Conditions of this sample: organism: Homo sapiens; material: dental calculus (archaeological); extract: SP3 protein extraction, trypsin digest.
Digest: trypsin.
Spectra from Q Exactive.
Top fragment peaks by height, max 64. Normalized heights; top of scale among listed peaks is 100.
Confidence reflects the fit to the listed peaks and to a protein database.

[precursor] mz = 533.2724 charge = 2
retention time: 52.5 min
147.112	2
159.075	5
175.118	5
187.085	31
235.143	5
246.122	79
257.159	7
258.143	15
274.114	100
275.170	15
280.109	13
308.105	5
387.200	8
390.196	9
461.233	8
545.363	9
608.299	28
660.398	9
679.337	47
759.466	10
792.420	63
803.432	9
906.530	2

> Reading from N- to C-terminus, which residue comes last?
Residue: lysine (K).

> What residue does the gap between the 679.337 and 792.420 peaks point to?
Gap: 113.083 | Match: leucine or isoleucine (L/I) | Residue mass: 113.084

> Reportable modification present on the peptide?
Negative.

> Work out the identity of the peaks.
y1: 147.11
y2: 275.17
y3: 390.20
y4: 461.23
y5: 608.30
y6: 679.34
y7: 792.42
b2: 274.11
b3: 387.20
y2-H2O: 257.16
y2-NH3: 258.14
a2: 246.12

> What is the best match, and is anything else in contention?
SWLAFADQK (confidence 0.99)

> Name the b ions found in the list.
b2 and b3.

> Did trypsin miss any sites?
No site was missed.

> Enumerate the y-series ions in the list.
y1, y2, y3, y4, y5, y6 and y7.